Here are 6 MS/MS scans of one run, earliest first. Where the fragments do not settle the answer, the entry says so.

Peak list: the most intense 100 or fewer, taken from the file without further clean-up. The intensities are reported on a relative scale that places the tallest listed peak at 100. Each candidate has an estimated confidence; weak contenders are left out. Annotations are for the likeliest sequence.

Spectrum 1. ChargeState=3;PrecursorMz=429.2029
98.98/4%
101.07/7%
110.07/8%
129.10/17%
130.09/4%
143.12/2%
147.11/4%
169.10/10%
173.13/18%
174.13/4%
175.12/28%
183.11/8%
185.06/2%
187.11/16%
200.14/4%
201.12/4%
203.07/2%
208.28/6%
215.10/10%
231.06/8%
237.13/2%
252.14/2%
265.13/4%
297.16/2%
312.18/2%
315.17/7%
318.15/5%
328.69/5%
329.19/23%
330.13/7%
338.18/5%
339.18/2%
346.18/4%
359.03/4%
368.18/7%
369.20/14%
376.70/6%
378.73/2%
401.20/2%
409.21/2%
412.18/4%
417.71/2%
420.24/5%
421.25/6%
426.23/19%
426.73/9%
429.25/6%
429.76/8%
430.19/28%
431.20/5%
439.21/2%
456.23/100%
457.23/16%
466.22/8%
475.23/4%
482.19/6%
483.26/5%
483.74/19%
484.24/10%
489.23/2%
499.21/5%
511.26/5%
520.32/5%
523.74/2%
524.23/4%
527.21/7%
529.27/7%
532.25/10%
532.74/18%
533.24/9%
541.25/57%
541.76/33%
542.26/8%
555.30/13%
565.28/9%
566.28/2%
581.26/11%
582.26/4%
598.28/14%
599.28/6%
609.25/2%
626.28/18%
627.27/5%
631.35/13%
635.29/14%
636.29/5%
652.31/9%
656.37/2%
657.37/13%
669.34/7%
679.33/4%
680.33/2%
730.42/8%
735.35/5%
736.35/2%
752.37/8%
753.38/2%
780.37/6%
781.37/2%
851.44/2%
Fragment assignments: nothing assigned
Best match: unknown

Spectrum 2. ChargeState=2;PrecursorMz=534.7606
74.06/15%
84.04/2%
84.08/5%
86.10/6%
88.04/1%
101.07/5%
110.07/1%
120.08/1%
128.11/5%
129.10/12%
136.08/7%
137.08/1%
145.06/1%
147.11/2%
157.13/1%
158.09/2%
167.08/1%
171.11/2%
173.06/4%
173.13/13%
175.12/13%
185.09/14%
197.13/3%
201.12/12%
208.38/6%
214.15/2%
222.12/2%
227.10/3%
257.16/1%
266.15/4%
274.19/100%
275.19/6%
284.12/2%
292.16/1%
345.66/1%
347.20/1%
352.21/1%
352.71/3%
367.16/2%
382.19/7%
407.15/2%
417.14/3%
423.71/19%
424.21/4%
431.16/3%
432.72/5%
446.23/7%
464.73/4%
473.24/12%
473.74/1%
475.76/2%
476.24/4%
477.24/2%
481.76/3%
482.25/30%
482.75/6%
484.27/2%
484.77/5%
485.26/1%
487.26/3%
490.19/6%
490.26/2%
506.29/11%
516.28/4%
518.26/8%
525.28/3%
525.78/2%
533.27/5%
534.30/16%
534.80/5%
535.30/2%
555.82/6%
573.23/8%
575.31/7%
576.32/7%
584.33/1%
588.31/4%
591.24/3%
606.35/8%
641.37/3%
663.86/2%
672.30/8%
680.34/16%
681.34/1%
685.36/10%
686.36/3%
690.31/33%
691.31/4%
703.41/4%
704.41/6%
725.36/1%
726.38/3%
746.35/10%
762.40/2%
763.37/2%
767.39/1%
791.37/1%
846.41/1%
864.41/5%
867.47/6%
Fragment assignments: nothing assigned
Best match: not identified

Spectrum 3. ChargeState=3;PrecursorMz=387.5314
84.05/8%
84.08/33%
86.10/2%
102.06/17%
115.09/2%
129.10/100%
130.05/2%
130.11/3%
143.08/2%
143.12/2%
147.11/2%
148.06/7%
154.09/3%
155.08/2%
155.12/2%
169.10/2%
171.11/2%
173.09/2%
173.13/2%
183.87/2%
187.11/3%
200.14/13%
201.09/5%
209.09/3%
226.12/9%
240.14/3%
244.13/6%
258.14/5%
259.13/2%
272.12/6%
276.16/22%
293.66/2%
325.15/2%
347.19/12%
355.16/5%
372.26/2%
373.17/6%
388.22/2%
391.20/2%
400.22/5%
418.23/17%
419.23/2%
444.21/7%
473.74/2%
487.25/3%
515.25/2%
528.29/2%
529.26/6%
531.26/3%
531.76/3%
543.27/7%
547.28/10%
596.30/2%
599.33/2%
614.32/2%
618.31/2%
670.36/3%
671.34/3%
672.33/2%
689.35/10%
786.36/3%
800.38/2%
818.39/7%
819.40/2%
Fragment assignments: nothing assigned
Best match: no confident match

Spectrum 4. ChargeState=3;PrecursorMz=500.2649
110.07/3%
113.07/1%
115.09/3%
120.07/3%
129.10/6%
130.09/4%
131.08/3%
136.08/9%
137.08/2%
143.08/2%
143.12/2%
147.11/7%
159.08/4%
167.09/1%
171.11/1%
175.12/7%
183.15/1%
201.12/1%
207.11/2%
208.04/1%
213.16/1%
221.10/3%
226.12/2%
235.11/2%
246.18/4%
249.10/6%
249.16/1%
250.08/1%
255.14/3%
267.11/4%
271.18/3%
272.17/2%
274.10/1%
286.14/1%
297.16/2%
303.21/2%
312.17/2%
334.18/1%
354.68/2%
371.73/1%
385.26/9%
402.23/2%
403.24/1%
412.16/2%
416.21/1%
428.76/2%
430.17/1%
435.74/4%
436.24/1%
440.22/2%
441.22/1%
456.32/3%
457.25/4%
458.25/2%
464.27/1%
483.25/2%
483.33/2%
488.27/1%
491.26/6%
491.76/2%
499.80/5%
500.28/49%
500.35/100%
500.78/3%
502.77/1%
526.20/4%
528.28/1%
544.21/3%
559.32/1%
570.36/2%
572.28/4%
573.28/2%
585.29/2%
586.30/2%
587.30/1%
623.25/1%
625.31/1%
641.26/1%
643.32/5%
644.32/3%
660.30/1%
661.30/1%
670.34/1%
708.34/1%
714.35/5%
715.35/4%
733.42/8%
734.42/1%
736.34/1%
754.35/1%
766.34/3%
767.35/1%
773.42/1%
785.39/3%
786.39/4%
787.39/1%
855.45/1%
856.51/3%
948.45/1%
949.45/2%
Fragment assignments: nothing assigned
Best match: no confident match

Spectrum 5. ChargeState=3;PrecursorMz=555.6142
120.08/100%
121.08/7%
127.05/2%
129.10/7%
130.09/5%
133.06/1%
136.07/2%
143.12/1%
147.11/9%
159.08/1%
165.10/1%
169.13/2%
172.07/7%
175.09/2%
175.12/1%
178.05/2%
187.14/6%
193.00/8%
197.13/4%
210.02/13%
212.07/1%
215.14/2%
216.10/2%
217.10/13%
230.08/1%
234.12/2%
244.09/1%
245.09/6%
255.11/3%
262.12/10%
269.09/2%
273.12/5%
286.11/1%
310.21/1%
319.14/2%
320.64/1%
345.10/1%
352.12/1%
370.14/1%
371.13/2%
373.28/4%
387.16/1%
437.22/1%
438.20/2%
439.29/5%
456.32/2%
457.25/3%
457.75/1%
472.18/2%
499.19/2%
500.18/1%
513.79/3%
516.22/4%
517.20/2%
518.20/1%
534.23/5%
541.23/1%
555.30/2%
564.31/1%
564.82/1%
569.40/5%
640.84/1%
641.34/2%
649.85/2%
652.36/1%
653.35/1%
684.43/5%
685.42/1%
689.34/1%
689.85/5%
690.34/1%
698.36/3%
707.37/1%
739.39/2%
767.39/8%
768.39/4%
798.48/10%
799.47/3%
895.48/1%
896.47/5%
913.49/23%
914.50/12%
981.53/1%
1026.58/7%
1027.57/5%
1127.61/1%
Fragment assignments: nothing assigned
Best match: not identified

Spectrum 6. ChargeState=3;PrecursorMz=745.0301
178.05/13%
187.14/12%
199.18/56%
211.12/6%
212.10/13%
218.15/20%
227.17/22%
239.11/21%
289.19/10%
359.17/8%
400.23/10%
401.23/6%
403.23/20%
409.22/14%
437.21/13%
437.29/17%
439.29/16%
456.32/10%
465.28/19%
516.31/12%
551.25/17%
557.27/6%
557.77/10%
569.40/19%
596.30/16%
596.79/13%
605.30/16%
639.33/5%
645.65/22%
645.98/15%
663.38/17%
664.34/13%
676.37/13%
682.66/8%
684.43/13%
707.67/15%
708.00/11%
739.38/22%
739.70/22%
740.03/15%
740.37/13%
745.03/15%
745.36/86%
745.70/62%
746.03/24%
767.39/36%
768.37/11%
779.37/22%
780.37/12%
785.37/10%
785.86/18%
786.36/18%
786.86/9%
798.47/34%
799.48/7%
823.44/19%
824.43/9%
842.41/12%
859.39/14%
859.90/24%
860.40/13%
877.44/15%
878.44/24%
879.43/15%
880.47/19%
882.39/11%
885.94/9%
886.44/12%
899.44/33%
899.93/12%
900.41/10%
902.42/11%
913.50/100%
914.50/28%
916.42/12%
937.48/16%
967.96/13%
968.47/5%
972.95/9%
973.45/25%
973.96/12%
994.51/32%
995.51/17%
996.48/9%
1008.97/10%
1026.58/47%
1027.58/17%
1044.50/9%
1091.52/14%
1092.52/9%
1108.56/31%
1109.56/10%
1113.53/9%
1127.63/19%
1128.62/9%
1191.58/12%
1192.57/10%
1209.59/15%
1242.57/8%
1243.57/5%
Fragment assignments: nothing assigned
Best match: not identified

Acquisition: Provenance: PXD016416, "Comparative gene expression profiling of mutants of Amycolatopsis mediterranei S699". Species sampled: Amycolatopsis mediterranei S699. Experimental condition: material: cells. Digestion was done with trypsin. Run on Q Exactive.